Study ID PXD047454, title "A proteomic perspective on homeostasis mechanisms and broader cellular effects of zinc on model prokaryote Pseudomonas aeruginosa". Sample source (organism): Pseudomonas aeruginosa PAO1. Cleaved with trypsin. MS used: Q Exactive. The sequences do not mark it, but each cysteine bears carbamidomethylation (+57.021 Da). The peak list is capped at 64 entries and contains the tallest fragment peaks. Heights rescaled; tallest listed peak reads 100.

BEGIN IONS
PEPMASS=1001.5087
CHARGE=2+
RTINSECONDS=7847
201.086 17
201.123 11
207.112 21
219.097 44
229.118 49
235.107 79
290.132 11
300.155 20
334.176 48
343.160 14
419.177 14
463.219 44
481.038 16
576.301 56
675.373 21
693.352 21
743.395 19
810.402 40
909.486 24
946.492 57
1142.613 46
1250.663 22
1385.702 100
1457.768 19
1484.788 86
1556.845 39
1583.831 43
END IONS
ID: AYVELVDRPVGGEVVEAAE 99%
Calculated mass: 2001.0055 Da; Precursor mass error: -1.3 ppm; Matched intensity: 82%; Bonds covered: 12 of 18; Protein's organism: Pseudomonas aeruginosa; Observed mass: 2001.003 Da; Specificity: one end was not made by the enzyme
What each peak is:
1385.702 b13
1484.788 b14
235.107 b2
946.492 b8
576.301 b5
229.118 int VE
334.176 b3
1142.613 b10
219.097 y2
463.219 b4
1583.831 b15
693.352 b13++
675.373 b6
207.112 a2
300.155 int VEA
201.086 y2-H2O
343.160 int VGGE
419.177 y4
290.132 y3
201.123 int VE-CO